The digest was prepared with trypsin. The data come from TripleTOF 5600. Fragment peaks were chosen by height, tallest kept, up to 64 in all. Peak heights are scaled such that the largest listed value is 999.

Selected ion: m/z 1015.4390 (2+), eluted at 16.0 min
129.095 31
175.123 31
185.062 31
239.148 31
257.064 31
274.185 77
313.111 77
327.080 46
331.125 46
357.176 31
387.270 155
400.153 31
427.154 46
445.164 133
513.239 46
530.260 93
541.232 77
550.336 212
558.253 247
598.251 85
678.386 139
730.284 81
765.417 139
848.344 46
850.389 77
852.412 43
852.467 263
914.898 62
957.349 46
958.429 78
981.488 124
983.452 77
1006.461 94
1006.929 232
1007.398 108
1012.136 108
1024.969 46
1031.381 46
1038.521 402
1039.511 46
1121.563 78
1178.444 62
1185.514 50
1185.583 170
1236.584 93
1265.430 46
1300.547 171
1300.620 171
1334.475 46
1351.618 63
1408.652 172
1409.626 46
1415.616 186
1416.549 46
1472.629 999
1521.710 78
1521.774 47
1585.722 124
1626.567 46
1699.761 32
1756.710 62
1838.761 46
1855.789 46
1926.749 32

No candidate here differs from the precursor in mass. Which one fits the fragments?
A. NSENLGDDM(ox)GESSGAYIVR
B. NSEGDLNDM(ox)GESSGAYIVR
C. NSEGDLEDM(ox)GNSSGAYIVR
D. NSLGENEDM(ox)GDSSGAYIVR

A
b and y ions matched to peaks: 21 for A, 16 for B, 14 for C and 12 for D.

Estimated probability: 0.99
Matched peaks:
274.185,y2
387.270,y3
550.336,y4
678.386,y6
765.417,y7
852.467,y8
981.488,y9
1038.521,y10
1415.616,y13
1472.629,y14
1585.722,y15
1699.761,y16
850.389,y16++
914.898,y17++
958.429,y18++
331.125,b3
445.164,b4
558.253,b5
1178.444,b11
1756.710,b17
1855.789,b18
1121.563,y11-CH4SO
1236.584,y12-CH4SO
1351.618,y13-CH4SO
1521.710,y15-CH4SO
313.111,b3-H2O
427.154,b4-H2O
541.232,b5-NH3
598.251,b6-NH3
1031.381,b10-H2O
1334.475,b13-H2O
1416.549,b15-CH4SO
1626.567,b16-NH3
1838.761,b18-NH3
530.260,a5
1006.929,parent-NH3++
357.176,int ENL